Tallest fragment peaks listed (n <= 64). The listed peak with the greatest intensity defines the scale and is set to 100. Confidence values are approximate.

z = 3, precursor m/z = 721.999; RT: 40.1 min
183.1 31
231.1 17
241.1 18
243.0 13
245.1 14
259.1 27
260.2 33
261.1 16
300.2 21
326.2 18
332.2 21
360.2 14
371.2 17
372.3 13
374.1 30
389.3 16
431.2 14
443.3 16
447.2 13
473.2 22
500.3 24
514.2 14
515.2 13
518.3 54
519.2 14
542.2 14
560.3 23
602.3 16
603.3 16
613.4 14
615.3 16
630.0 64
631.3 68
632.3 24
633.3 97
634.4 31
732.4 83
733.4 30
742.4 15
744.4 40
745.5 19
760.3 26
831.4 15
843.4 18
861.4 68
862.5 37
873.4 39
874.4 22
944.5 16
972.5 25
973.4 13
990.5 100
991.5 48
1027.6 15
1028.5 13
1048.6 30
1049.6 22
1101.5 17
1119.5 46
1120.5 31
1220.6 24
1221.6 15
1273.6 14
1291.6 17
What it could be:
* IGEMEALEATEEEVDEEIK (0.99)
Calculated monoisotopic mass: 2162.9777 Da; Matched intensity: 70%; Cleavages seen: 14 of 18; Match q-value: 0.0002; Measured neutral mass: 2162.975 Da; Residues whose order the peaks leave open: I1-E3, E5-A6, I18-K19
Ion assignments: y2 at 260.2, b3 at 300.2, y3-H2O at 371.2, y3 at 389.3, b4 at 431.2, b9^2 at 473.2, y4-H2O at 500.3, b10-H2O^2 at 514.2, y4 at 518.3, y4 13C at 519.2, b5-H2O at 542.2, b5 or y9^2 at 560.3, b6-H2O at 613.4, y5-H2O at 615.3, b6 at 631.3, b6 13C at 632.3, y5 at 633.3, y5 13C at 634.4, y6 at 732.4, y6 13C at 733.4, b7 at 744.4, b7 13C at 745.5, y7-H2O at 843.4, y7 at 861.4, y7 13C at 862.5, b8 at 873.4, b8 13C at 874.4, b9 at 944.5, y8-H2O at 972.5, y8 at 990.5, y8 13C at 991.5, y9-H2O at 1101.5, y9 at 1119.5, y9 13C at 1120.5, y10 at 1220.6, y10 13C at 1221.6, y11-H2O at 1273.6, y11 at 1291.6

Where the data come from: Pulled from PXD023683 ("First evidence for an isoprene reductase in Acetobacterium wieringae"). Sample conditions: organism: enrichment culture (Acetobacterium wieringae and Comamonas sp.); material: cells; medium: H2/bicarbonate minimal medium; treatment: no isoprene; time: 10 days. Proteins were subjected to digestion with trypsin. Instrument used: Orbitrap Fusion Lumos. Fragmentation used: HCD. MS2 resolution: low (0.5 m/z tolerance).